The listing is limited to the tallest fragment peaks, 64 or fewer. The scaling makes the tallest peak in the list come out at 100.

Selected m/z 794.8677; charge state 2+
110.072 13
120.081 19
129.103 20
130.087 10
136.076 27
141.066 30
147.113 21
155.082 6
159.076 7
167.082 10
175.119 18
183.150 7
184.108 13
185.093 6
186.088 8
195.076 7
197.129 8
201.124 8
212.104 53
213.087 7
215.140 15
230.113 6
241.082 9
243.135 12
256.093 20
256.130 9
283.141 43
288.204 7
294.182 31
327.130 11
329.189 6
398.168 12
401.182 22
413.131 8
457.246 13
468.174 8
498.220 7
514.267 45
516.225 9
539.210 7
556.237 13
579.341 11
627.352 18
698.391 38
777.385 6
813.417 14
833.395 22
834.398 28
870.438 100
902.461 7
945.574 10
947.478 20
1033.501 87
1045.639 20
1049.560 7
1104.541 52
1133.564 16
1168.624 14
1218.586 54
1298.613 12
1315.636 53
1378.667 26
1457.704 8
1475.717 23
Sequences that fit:
#1 GTDPNAYGDALGYFK (firm)
Mods: none
Molecular formula: C72H101N17O24
Calculated monoisotopic mass: 1587.7205 Da
Mass error: +0.2 ppm
Backbone bonds with an ion: 13 of 14
Protein match: glycerophosphodiester phosphodiesterase (glpQ3, A0ABY3ZBL2)
Protein positions: 340-354
Organism: Streptomyces rimosus
Precursor neutral mass: 1587.721 Da
Matched peaks:
110.072 13 ?
120.081 19 Imm-F
129.103 20 y1-H2O
130.087 10 y1-NH3
136.076 27 Imm-Y
141.066 30 b2-H2O
147.113 21 y1
155.082 6 ?
159.076 7 b2
167.082 10 ?
175.119 18 ?
183.150 7 ?
184.108 13 PN-CO internal
185.093 6 DP-CO internal
186.088 8 NA internal
195.076 7 ?
197.129 8 ?
201.124 8 ?
212.104 53 PN internal
213.087 7 DP internal
215.140 15 ?
230.113 6 ?
241.082 9 ?
243.135 12 ?
256.093 20 b3-H2O
256.130 9 ?
283.141 43 PNA internal
288.204 7 ?
294.182 31 y2
327.130 11 DPN internal
329.189 6 ?
398.168 12 DPNA internal
401.182 22 ?
413.131 8 ?
457.246 13 y3
468.174 8 b5-NH3
498.220 7 ?
514.267 45 y4
516.225 9 ?
539.210 7 b6-NH3
556.237 13 b6
579.341 11 ?
627.352 18 y5
698.391 38 y6
777.385 6 ?
813.417 14 y7
833.395 22 ?
834.398 28 ?
870.438 100 y8
902.461 7 ?
945.574 10 ?
947.478 20 ?
1033.501 87 y9
1045.639 20 ?
1049.560 7 ?
1104.541 52 y10
1133.564 16 ?
1168.624 14 ?
1218.586 54 y11
1298.613 12 y12-NH3
1315.636 53 y12
1378.667 26 ?
1457.704 8 ?
1475.717 23 ?

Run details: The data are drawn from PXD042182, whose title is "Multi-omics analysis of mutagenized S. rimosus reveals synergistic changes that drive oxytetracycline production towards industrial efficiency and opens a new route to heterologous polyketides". The sample was obtained from Streptomyces rimosus subsp. rimosus. Peptides were generated by digestion with trypsin. Instrument = Q Exactive HF. Note that fragments of known charge are reported as if singly charged.